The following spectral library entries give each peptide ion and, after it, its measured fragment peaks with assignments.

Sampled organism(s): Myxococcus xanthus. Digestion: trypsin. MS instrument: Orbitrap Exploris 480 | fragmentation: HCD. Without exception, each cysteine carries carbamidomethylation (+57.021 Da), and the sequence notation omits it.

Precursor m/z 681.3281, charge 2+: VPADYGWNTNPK
251.103 13
268.165 47 b3
284.124 269 int. PAD
284.164 12
341.185 28 y3-17
358.209 51 y3
383.192 88 b4
419.193 80
442.231 12 y4-17
447.188 90 int. PADY
459.260 36 y4
490.233 12 y8^2
503.260 12
504.204 29
518.260 51 a5
546.257 28 b5
556.273 18 y5-17
560.278 79
573.303 88 y5
614.279 13
622.788 58 y11-18^2
628.335 12
631.259 10
631.691 16
631.794 999 y11^2
659.352 40
662.294 17
663.312 19
672.323 22 precursor-18^2
672.824 33 precursor-18^2 13C
690.291 22 int. PADYGW
736.309 12
759.382 83 y6
761.367 11 a7
789.360 18 b7
799.381 13 y7-17
816.401 330 y7
822.412 15
903.395 10 b8
904.380 11
905.386 19
922.387 10
979.463 212 y8
1001.408 13
1002.398 15
1019.418 41
1076.487 12 y9-18
1077.470 18 y9-17
1094.489 319 y9
1101.487 13
1118.487 28 b10
1119.509 15
1147.528 11 y10-18
1148.510 24 y10-17
1165.528 415 y10
1175.494 10
1262.582 98 y11
ID confidence: secure

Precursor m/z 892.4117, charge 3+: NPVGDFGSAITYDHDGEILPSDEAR
252.134 97
272.124 32 int. VGD
277.120 63
293.160 148 b3-18
294.144 396 b3-17
311.172 567 b3
337.660 47 y6^2
347.228 41
351.166 87 b4-17
368.196 45 b4
369.178 74 int. PVGD
372.225 39
375.201 123 y3
407.155 83 int. DFGS
449.165 54
466.196 66 b5-17
483.223 94 b5
613.270 40 b6-17
630.290 66 b6
648.301 34
669.819 140 y12^2
670.312 82
674.310 660 y6
676.325 41
687.310 41 b7
692.820 34
693.324 75
727.331 66 y13^2
747.362 63
763.377 45
764.372 67
765.393 47
780.347 33
787.392 241 y7
801.442 43
808.858 37 y14^2
844.419 39
848.411 34
854.399 314 y24^3
859.385 190 y15^2
872.462 51
874.448 35
875.413 114
876.471 32
877.453 37
879.882 35 b17-17^2
880.743 34
881.067 105
883.454 80 y8-17
883.945 144
886.414 115 precursor-18^3
888.890 49
900.481 144 y8
912.452 45
915.924 123 y16^2
931.411 44
945.439 42
951.455 187 y17^2
951.943 130
966.465 37
982.985 32
983.487 80
994.978 120 y18^2
995.464 141
1014.955 32 y19-17^2
1019.536 50
1023.480 380 y19^2
1029.521 36 y9
1065.008 51
1086.536 232 y10
1088.524 46
1089.002 37
1097.015 267 y20^2
1129.540 40
1146.003 34 y21-17^2
1154.526 183 y21^2
1156.598 41
1164.498 38
1174.030 136 y22-18^2
1175.013 54
1175.569 40
1176.608 35
1181.521 32
1183.036 999 y22^2
1188.545 40
1201.566 169 y11
1223.562 58 y23-18^2
1232.569 237 y23^2
1234.095 37
1253.623 42
1279.541 52
1288.652 34
1289.700 34
1338.638 101 y12
1385.639 61
1453.656 93 y13
1520.728 47
1616.725 61 y14
1691.759 89
1717.789 86 y15
ID confidence: secure